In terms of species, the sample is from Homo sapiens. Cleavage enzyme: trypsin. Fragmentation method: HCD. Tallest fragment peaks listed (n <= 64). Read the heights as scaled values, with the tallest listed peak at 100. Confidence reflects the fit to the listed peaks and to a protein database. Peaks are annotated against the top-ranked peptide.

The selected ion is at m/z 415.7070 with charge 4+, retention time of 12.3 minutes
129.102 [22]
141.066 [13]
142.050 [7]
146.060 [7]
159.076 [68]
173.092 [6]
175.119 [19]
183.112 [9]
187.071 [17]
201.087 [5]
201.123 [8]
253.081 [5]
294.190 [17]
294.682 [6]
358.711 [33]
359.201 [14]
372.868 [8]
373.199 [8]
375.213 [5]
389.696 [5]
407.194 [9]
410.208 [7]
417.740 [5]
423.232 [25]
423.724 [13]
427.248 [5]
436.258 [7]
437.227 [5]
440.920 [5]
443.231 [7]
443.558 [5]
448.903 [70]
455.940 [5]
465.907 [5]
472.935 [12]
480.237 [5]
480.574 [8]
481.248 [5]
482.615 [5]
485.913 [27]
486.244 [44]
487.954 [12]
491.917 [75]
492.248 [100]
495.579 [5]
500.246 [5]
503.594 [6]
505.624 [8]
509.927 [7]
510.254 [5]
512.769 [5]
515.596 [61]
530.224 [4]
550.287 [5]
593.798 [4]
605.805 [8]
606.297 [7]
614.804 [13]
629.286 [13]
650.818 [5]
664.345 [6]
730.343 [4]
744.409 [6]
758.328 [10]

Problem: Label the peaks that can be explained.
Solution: {"y1 +R": 175.119, "y4++ +RKQ": 294.190, "y5++ +E": 358.711, "y6++ +E": 423.232, "y8+++ +RD": 372.868, "y10+++ +VE": 448.903, "y11+++ +E": 491.917, "y12+++ +A": 515.596, "b2 +DA": 187.071, "y8-NH3++": 550.287, "y9-NH3++": 614.804, "a2": 159.076, "int AE-CO": 173.092, "int AE": 201.087, "int VERD": 500.246, "y8+++ 13C": 373.199, "y11+++ 13C": 492.248}

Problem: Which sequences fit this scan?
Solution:
  DAEVERDEERKQR 0.99

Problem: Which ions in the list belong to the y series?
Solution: y1, y4, y5, y6, y8, y10, y11 and y12.

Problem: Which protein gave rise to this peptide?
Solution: Myosin-14 (MYH14, Q7Z406), residues 1617 to 1629.

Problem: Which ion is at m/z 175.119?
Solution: m/z 175.119 is identified as y1, representing the last residue (R), charge 1+.